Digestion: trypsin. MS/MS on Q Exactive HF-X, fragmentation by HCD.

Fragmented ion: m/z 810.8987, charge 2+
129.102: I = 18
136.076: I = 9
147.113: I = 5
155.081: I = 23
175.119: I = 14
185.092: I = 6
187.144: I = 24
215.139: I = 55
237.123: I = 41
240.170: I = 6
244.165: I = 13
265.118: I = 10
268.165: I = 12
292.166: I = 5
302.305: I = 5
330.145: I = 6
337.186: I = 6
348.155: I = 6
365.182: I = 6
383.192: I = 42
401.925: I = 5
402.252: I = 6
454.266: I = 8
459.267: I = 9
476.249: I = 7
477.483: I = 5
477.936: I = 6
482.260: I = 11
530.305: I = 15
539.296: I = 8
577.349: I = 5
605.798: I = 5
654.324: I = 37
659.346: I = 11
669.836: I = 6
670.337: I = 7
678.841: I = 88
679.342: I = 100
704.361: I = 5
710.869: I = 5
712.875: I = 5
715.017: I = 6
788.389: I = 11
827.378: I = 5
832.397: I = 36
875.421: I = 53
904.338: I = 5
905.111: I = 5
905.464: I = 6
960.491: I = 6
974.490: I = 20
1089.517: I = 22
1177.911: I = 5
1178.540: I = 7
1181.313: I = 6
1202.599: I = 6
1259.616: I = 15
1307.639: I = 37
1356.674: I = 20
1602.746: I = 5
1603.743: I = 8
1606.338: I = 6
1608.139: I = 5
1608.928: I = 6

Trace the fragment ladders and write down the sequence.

Precursor m/z 810.8987, charge 2+, neutral mass 1619.783 Da.

Reading from the C-terminal end, the y series starts at water plus a proton (19.018):
y1 175.119: +156.101 = R
y 459.267: +284.148 = a gap consistent with Q + R
y 530.305: +71.038 = A
y 659.346: +129.041 = E
y 788.389: +129.043 = E
y 875.421: +87.032 = S
y 974.490: +99.069 = V
y 1089.517: +115.027 = D
y 1202.599: +113.082 = L/I
y 1259.616: +57.017 = G
y 1356.674: +97.058 = P
Delta mass, final y ion to intact peptide (MH+): 264.12 = a gap consistent with T + Y

From these steps alone: [264.12 Da]PGLDVSEEA[284.148 Da]R. I and L are not distinguished.

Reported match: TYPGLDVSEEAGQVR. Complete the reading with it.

The gap of 264.12 is TY, calculated 264.111.
The gap of 284.148 is GQV, calculated 284.148.
Whole peptide: calculated 1619.779 Da, measured 1619.783.

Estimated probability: 0.99
What each peak is: 136.076 [imm. Y]; 175.119 [y1]; 237.123 [a2]; 265.118 [b2]; 268.165 [internal PGL]; 383.192 [internal PGLD]; 459.267 [y4]; 482.260 [internal PGLDV]; 530.305 [y5]; 659.346 [y6]; 669.836 [y13-H2O++]; 670.337 [y13-H2O++ isotope]; 678.841 [y13++]; 679.342 [y13++ isotope]; 788.389 [y7]; 875.421 [y8]; 974.490 [y9]; 1089.517 [y10]; 1202.599 [y11]; 1259.616 [y12]; 1356.674 [y13]